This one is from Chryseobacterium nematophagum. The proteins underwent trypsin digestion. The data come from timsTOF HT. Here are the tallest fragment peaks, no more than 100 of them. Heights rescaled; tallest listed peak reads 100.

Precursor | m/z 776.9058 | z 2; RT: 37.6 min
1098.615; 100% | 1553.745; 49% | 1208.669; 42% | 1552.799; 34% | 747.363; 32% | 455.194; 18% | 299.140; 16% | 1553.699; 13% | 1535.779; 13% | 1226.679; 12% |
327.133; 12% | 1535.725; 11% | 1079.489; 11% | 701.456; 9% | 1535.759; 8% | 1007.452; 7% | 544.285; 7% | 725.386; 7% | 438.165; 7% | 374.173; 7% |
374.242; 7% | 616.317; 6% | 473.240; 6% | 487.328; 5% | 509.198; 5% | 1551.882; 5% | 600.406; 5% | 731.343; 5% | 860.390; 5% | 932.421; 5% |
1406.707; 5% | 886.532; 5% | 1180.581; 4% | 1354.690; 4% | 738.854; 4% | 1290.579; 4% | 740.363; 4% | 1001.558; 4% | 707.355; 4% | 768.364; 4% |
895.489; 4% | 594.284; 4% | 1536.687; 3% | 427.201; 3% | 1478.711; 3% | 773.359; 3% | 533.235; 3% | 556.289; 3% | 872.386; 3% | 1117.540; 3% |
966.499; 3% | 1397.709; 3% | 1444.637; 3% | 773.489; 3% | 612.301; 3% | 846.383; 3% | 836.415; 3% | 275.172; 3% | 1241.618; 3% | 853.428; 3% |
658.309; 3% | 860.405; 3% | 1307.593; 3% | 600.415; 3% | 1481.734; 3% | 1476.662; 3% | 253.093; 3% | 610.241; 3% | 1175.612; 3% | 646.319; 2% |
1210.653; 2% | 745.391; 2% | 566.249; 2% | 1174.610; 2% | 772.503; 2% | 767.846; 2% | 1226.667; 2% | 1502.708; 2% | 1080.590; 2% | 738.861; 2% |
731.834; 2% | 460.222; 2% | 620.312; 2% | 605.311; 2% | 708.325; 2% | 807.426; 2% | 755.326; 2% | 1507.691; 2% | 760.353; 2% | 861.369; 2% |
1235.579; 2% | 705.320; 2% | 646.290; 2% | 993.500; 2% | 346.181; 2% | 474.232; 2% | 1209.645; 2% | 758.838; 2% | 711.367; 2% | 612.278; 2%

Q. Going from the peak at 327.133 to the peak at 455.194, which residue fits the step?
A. The gap comes to 128.061. The residue that fits is glutamine (Q), residue mass 128.059.

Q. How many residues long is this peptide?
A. It has 14 residues.

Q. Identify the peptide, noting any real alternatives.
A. YYQPDNATLIVAGK [99%]

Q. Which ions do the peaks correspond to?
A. 275.172: y3, 374.242: y4, 487.328: y5, 600.406: y6, 701.456: y7, 772.503: y8, 886.532: y9, 1001.558: y10, 1098.615: y11, 1226.679: y12, 327.133: b2, 455.194: b3, 1406.707: b13, 1080.590: y11-H2O, 1208.669: y12-H2O, 1209.645: y12-NH3, 438.165: b3-NH3, 299.140: a2, 427.201: a3, 1552.799: p, 612.301: internal PDNATL, 1210.653: y12-NH3 13C

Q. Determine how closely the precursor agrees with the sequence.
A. Taking 776.9039 as the calculated m/z, the error equals +2.4 ppm.